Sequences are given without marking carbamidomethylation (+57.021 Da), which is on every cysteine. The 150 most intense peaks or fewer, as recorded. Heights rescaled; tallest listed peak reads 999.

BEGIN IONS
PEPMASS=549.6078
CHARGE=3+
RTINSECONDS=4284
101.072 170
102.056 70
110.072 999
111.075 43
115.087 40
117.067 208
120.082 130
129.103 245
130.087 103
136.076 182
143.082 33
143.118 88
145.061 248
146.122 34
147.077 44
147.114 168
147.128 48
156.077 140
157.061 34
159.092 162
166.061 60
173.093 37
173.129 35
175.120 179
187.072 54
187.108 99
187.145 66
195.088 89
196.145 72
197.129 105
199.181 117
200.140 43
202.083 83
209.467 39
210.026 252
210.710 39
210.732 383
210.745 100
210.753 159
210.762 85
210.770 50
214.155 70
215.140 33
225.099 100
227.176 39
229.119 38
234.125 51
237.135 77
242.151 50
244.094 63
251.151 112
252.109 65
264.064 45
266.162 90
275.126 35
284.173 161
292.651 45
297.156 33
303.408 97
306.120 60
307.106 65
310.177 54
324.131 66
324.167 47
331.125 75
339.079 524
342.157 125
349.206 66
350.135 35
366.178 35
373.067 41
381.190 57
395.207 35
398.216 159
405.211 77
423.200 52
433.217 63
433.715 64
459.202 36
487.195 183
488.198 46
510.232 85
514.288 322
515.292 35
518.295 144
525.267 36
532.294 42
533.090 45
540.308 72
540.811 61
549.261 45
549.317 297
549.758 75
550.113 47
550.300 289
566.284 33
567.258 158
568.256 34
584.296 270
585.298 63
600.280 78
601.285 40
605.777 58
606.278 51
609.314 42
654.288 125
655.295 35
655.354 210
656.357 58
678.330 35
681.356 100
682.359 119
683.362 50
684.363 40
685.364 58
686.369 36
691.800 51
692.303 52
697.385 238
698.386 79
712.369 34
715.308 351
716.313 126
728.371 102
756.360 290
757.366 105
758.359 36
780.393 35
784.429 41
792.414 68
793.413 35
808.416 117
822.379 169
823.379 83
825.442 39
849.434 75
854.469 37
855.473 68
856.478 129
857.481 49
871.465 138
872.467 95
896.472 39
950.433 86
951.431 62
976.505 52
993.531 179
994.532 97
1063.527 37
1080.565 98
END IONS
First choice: SGGEVHSPAQLWNHK
Estimated probability: 99%
PTMs: none; Elemental formula: C72H107N23O22; Bonds covered: 14 of 14; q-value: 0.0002; Protein: Cytochrome c1, heme protein, mitochondrial (Cyt-c1, Q9VRL0); Neutral mass: 1645.802 Da; Cleavage: one end was not made by the enzyme
Peak assignments:
imm. Q 101.072
imm. E 102.056
imm. H 110.072
imm. H M+1 111.075
a2+ 117.067
y1-H2O+ 129.103
y1-NH3+ 130.087
b2+ 145.061
y1+ 147.114
imm. W 159.092
b3+ 202.083
GGE internal 244.094
y2-H2O+ 266.162
b6-H2O++ 275.126
y2+ 284.173
y4++ 292.651
PAQ internal 297.156
VHS internal 324.167
b4+ 331.125
EVH internal 366.178
y3-NH3+ 381.190
y3+ 398.216
GEVH internal 423.200
y4-H2O+ 566.284
b6+ 567.258
y4+ 584.296
y4+ M+1 585.298
y10++ 609.314
b7+ 654.288
b7+ M+1 655.295
y5+ 697.385
y5+ M+1 698.386
y14++ 780.393
y6-NH3+ 808.416
b9+ 822.379
b9+ M+1 823.379
y6+ 825.442
y7+ 896.472
b10+ 950.433
b10+ M+1 951.431
y8-NH3+ 976.505
y8+ 993.531
y8+ M+1 994.532
b11+ 1063.527
y9+ 1080.565

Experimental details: The sample originates from Drosophila melanogaster. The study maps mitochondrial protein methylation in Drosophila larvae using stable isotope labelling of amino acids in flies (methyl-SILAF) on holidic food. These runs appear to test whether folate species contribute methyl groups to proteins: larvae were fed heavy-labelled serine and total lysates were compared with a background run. Digestion enzyme: trypsin. Fragmentation by HCD.